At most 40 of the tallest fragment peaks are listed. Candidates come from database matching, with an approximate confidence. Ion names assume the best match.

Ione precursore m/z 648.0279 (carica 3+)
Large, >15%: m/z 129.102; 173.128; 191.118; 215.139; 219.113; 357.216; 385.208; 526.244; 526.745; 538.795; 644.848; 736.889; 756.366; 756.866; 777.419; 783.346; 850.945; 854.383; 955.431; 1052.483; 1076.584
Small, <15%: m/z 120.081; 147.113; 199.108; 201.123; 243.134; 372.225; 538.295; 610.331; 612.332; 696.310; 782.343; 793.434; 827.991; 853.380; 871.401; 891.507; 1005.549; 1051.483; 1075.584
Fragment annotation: y15(2+) 736.889, y1-H2O 129.102, y17(2+) 850.945, y13(2+) 644.848, b3 357.216, y16(2+) 793.434, y1 147.113, y18(3+) 610.331, y4-H2O 372.225
Best match: IKDIPSPTGSIRGETGSVK
Confidence: strong, 90%
Also possible: none in contention
Modifications: none; Chemical formula: C83H144N24O29; Observed mass: 1941.062 Da

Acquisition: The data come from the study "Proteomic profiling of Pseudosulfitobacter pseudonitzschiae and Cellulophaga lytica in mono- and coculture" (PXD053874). Species listed for the study: Cellulophaga lytica and Pseudosulfitobacter pseudonitzschiae. The sample: material: cells from agar colonies; medium: RMAR agar (1.2% agar). The peptides result from digestion with trypsin. Tandem mass spectra were obtained on Orbitrap Exploris 480 by means of HCD fragmentation.